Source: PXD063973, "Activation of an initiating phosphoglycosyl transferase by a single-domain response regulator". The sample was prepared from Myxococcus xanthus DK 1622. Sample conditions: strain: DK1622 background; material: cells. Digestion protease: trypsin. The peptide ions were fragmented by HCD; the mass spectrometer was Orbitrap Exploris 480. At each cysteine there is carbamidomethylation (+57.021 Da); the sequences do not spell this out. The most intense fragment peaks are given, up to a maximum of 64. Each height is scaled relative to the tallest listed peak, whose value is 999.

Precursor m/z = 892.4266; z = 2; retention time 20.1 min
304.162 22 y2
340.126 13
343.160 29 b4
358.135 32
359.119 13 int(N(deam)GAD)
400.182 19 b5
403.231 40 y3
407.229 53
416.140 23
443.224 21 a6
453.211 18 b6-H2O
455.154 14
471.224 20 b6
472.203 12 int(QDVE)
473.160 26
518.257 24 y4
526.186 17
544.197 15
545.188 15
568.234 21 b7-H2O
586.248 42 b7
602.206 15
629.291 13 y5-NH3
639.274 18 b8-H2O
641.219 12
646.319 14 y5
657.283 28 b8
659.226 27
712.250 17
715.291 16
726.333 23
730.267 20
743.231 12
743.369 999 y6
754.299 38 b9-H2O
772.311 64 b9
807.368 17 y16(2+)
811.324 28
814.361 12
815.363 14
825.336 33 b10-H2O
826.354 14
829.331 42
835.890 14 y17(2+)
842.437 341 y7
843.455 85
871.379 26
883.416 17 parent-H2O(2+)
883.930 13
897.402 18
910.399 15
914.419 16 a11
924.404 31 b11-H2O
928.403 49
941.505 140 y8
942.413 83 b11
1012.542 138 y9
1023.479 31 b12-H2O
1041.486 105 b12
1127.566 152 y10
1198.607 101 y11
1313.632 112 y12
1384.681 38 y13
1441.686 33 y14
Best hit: IGGN(deam)GADADAVVPQDVER - 0.95
PTMs: deamidation on N4
Formula: C73H118N22O30
Calculated monoisotopic mass: 1782.8384 Da
Error: +0.1 ppm
Matched intensity: 81%
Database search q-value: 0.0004
Observed mass: 1782.839 Da